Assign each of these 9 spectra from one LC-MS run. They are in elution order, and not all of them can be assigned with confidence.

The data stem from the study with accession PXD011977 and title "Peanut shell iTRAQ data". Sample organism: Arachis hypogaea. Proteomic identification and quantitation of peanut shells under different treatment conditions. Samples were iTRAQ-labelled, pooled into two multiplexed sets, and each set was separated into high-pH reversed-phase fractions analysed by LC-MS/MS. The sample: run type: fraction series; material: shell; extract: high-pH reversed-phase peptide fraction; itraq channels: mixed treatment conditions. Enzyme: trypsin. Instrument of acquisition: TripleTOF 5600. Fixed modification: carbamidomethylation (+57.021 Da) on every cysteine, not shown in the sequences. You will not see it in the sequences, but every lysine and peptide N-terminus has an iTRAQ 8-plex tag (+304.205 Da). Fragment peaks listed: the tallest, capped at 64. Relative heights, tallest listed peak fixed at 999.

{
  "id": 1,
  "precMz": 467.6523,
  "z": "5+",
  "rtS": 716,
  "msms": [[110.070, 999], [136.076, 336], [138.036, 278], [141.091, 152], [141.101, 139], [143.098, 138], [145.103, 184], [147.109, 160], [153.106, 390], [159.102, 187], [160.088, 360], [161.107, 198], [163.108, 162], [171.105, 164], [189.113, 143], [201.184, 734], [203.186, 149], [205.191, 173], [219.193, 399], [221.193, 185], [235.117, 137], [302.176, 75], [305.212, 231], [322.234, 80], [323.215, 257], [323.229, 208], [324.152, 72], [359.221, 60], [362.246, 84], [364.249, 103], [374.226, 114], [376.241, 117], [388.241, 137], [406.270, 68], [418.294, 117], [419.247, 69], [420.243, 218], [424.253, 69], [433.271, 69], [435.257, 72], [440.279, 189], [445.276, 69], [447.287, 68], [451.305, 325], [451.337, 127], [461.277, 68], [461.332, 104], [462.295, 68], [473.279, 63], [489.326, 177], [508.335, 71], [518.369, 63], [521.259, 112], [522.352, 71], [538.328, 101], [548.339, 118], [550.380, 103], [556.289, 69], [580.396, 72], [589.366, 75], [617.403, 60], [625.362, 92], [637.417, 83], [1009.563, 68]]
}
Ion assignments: none made
Proposed sequence: no confident match

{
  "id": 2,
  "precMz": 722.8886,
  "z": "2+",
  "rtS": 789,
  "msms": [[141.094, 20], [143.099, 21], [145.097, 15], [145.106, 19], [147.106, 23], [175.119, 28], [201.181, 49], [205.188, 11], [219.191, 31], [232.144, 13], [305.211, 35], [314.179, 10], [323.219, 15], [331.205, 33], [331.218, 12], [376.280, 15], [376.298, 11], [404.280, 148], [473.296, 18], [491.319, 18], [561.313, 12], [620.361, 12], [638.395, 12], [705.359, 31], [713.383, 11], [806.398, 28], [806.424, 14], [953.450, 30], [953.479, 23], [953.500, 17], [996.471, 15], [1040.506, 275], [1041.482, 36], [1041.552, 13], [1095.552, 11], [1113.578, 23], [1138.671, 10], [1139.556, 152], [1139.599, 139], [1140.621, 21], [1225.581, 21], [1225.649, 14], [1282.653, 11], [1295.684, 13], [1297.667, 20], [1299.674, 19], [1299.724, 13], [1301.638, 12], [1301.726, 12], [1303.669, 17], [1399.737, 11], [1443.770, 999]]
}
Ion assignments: none made
Proposed sequence: none found

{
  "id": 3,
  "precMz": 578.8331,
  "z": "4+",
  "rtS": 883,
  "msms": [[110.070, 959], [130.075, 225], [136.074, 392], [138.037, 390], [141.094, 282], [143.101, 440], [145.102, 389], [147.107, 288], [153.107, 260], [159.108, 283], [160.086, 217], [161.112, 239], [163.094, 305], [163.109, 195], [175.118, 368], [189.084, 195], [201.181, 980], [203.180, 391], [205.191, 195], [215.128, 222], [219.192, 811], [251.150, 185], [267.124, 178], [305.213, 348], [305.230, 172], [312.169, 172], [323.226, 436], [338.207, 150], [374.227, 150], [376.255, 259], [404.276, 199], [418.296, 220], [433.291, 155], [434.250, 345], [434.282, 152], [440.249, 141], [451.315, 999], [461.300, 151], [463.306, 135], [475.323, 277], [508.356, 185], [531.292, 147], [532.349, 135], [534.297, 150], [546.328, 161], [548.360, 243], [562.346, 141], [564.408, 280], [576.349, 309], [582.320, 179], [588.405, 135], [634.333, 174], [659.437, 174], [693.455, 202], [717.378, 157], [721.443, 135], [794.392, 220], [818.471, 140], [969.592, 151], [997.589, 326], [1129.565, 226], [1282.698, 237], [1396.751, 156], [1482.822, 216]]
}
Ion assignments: {"y(1) +K": 451.315, "y(2) +L": 564.408, "y(3) +E": 693.455, "b(1) +E": 434.250, "b(3) +MK": 997.589, "b(5)^2+ +PG": 576.349, "b(6) +M": 1282.698, "b(8) +LS": 1482.822, "y(1)-NH3": 434.282, "a(3)": 969.592, "Imm-H": 110.070, "whole tag": 305.213}
Proposed sequence: EMKPGMLSHELK
Reliability: probable
Organism: Arachis hypogaea

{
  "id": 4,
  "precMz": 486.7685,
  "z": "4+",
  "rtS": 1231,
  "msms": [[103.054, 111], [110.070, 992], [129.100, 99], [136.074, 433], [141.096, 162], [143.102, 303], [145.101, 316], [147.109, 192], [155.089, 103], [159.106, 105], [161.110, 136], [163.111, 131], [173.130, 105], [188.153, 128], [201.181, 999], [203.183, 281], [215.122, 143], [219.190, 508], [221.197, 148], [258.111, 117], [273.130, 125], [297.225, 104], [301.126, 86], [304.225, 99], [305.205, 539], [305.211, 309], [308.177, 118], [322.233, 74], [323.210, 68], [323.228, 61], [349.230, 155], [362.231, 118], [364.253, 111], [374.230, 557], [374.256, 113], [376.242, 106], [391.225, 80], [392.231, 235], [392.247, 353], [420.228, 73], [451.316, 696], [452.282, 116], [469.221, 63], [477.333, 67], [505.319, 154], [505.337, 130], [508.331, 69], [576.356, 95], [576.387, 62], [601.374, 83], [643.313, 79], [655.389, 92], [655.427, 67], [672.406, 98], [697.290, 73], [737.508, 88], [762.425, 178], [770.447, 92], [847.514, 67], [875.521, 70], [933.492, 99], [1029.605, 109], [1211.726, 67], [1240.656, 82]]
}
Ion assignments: {"y(1) +K": 451.316, "b(1) +S": 392.247, "b(2) +L": 505.337, "b(3) +A": 576.356, "b(5) +EG": 762.425, "b(6) +L": 875.521, "a(1)": 364.253, "a(2)": 477.333, "a(6)": 847.514, "internal AEG": 258.111, "Imm-H": 110.070, "Imm-Y": 136.074, "whole tag": 305.211}
Proposed sequence: SLAEGLHYNGFK
Reliability: possible

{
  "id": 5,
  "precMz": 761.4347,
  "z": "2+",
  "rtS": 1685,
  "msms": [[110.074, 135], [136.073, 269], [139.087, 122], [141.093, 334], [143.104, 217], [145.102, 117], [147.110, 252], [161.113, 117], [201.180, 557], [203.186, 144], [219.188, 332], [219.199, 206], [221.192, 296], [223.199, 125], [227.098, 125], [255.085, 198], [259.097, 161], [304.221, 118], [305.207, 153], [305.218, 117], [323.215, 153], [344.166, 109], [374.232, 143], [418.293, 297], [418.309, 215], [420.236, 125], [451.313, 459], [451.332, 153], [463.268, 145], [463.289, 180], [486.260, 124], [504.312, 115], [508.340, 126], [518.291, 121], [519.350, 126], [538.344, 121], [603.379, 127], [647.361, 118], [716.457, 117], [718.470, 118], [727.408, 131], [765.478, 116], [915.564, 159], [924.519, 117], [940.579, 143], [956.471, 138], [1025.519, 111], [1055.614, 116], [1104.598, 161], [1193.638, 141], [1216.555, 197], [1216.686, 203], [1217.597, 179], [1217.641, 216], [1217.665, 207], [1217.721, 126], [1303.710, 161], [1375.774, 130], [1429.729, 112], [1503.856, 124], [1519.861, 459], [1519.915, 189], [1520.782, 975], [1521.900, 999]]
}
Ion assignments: none made
Proposed sequence: unassigned

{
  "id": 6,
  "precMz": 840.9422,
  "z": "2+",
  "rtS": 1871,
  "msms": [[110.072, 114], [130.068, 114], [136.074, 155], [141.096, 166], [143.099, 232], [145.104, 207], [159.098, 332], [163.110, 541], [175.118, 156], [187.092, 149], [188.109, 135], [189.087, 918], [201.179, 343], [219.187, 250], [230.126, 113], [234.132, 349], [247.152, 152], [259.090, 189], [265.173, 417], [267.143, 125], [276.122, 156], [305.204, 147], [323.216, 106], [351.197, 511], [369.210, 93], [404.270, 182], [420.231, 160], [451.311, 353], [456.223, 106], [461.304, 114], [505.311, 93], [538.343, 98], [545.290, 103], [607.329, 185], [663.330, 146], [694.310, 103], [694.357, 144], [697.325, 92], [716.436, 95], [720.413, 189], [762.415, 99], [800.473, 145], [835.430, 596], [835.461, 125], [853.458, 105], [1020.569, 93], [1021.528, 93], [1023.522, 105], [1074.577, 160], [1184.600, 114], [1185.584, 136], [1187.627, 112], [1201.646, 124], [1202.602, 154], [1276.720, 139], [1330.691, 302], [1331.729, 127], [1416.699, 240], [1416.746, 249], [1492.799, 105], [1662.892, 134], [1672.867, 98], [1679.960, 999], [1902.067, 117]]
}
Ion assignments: none made
Proposed sequence: unassigned

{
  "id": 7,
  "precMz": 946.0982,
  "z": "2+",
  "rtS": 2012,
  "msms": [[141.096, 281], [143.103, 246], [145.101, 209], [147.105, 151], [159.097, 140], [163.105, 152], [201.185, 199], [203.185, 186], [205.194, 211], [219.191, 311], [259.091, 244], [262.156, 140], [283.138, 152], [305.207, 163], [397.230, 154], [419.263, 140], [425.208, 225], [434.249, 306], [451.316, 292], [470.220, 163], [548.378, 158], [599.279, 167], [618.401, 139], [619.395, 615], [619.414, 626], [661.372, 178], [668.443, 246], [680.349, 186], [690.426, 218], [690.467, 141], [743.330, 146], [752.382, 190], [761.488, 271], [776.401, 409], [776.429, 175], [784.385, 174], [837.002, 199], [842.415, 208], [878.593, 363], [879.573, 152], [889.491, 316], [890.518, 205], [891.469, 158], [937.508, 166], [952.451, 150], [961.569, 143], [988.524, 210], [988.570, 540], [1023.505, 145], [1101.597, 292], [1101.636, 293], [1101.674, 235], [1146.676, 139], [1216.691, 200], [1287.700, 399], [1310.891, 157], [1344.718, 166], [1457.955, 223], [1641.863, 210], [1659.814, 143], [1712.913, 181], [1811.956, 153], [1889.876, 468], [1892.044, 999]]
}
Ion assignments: {"y(6)": 668.443, "y(8) +PL": 878.593, "y(9) +K": 1310.891, "y(10) +F": 1457.955, "b(1) +E": 434.249}
Proposed sequence: EFKPLPLILGR
Reliability: possible

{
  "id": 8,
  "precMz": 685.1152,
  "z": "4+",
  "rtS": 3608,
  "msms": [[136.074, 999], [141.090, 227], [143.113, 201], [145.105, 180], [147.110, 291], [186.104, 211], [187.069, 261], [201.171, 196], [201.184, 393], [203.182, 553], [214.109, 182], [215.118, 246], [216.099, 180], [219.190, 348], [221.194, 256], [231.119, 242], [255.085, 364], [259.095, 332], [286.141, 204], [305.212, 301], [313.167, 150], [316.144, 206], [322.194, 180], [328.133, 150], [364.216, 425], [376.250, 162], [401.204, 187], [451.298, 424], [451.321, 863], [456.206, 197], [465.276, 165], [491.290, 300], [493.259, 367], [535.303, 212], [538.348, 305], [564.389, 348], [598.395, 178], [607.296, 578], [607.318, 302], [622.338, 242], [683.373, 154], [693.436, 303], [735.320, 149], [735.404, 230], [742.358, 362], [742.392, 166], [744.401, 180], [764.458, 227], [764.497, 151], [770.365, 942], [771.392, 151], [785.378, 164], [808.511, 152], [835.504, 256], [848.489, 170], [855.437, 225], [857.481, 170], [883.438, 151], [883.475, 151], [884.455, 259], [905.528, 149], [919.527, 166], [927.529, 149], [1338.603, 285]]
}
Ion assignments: {"y(1) +K": 451.321, "y(2) +S": 538.348, "y(5) +LEF": 927.529, "b(1) +W": 491.290, "b(2) +M": 622.338, "b(3) +L": 735.404, "b(4) +L": 848.489, "b(5) +G": 905.528, "Imm-Y": 136.074, "whole tag": 305.212}
Proposed sequence: WMLLGYLGESDAGLLEFSK
Reliability: possible

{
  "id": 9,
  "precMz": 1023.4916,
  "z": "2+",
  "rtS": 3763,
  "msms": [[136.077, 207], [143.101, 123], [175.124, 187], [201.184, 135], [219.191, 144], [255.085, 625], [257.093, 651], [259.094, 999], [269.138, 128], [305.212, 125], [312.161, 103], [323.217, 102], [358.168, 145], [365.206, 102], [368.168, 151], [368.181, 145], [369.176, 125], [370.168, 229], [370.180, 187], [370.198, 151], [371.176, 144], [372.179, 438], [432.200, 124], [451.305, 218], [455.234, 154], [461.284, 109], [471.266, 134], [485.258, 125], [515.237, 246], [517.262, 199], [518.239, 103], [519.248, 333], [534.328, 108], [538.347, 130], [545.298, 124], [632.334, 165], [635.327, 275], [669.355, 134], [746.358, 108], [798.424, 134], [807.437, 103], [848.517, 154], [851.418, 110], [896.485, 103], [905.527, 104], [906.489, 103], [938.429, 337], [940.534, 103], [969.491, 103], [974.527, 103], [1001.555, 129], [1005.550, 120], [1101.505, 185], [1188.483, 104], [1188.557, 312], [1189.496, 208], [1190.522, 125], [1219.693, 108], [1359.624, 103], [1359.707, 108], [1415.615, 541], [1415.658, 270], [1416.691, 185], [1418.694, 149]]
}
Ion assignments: none made
Proposed sequence: unassigned